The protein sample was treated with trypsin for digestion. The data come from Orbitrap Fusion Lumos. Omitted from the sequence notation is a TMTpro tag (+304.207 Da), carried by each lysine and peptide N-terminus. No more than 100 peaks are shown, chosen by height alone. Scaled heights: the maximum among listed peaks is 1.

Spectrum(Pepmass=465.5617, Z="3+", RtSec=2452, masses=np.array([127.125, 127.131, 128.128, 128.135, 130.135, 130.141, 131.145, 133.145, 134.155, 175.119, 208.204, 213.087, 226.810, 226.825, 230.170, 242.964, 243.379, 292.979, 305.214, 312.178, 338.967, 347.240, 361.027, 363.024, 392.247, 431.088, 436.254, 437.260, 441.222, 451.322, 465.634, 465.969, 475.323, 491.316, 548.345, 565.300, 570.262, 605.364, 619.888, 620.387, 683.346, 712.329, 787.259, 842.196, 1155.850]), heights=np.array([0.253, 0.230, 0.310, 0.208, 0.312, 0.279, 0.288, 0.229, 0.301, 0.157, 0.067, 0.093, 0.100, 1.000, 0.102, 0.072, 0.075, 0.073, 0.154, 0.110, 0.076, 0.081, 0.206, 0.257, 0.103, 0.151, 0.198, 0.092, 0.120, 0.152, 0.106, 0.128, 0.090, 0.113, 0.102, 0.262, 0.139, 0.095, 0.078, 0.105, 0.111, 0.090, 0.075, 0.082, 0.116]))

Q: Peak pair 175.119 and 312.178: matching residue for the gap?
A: The interval measures 137.059 and matches histidine (H), residue mass 137.059.

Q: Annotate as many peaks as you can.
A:
  175.119 y1 +R
  312.178 y2 +H
  441.222 y3 +E
  570.262 y4 +E
  683.346 y5 +L
  436.254 b1 +M
  565.300 b2 +E
  712.329 b3 +M(+15.99)
  305.214 whole tag
  127.125 tag reporter
  127.131 tag reporter
  128.128 tag reporter
  128.135 tag reporter
  130.135 tag reporter
  130.141 tag reporter
  131.145 tag reporter
  133.145 tag reporter
  134.155 tag reporter
  437.260 b1 13C

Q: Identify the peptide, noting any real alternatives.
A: MEM(+15.99)LEEHR
Posterior probability: 99%
Could also be: none found

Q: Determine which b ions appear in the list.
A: b1, b2 and b3.

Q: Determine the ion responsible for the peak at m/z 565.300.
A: The peak at m/z 565.300 is assigned to b2, which represents the first 2 residues (ME), charge 1+.

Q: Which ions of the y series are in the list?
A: y1, y2, y3, y4 and y5.